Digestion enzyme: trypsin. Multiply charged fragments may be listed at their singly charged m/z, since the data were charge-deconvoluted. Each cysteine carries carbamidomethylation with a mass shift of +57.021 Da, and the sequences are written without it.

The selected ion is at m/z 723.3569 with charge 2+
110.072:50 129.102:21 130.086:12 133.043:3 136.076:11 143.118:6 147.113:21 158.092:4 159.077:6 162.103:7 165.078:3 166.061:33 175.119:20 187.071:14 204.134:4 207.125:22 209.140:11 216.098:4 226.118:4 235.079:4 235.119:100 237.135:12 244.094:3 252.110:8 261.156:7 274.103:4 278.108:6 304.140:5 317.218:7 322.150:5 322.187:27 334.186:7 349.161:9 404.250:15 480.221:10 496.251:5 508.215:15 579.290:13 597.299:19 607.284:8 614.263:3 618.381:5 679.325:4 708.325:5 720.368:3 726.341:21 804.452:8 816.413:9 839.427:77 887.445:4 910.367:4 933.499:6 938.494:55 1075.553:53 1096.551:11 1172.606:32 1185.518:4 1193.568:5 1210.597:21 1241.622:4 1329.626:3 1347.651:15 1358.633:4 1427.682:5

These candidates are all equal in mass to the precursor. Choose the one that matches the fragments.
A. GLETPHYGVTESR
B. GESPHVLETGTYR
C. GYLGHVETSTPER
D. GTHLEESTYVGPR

Candidate B, GESPHVLETGTYR. For the b and y ions, the match counts are 1 for A, 13 for B, 1 for C and 2 for D.

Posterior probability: 0.99
Annotation:
Imm-H	110.072
Imm-Y	136.076
y1-NH3+	158.092
a2+	159.077
y1+	175.119
b2+	187.071
internal PH-CO	207.125
internal HV-CO	209.140
internal PH	235.119
internal HV	237.135
b3+	274.103
internal SPH-H2O	304.140
internal SPH	322.150
internal PHV	334.186
a5+	480.221
y4+	496.251
b5+	508.215
y5-H2O+	579.290
y5+	597.299
b6+	607.284
y6-H2O+	708.325
b7+	720.368
y6+	726.341
y7+	839.427
y8+	938.494
y9+	1075.553
y10+	1172.606
y11-H2O+	1241.622